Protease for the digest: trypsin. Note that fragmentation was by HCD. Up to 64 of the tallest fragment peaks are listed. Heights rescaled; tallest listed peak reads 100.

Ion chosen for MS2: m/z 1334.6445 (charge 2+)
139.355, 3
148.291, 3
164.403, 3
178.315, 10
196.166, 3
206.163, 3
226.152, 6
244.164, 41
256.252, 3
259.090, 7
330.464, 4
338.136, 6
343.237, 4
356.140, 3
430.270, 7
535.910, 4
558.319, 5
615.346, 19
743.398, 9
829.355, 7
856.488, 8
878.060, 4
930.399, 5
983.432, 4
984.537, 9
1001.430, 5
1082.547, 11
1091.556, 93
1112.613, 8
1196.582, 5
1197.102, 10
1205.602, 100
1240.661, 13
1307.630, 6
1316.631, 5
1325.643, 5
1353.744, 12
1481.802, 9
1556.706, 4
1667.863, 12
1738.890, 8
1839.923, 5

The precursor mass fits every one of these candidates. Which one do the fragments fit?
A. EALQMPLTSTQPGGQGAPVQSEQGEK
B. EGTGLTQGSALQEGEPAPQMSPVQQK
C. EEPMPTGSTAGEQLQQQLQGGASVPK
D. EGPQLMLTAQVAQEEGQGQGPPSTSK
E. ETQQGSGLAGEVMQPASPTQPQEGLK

It is C, EEPMPTGSTAGEQLQQQLQGGASVPK. In terms of matched b and y ions, the counts are 0 for A, 0 for B, 23 for C, 0 for D and 1 for E.

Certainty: almost certain, 99%
Explained peaks: y2+ +PK = 244.164; y3+ +V = 343.237; y4+ +S = 430.270; y6+ +GA = 558.319; y7+ +G = 615.346; y8+ +Q = 743.398; y9+ +L = 856.488; y10+ +Q = 984.537; y11+ +Q = 1112.613; y12+ +Q = 1240.661; y13+ +L = 1353.744; y14+ +Q = 1481.802; y16+ +GE = 1667.863; y17+ +A = 1738.890; y18+ +T = 1839.923; y22++ = 1091.556; y24++ +PM = 1205.602; b2+ +EE = 259.090; b3+ +P = 356.140; b8+ = 829.355; b9+ +T = 930.399; b10+ +A = 1001.430; b15+ = 1556.706; y2-H2O+ = 226.152; y22-H2O++ = 1082.547; y24-H2O++ = 1196.582; y24-NH3++ = 1197.102; b3-H2O+ = 338.136; b10-H2O+ = 983.432; prec-H2O++ = 1325.643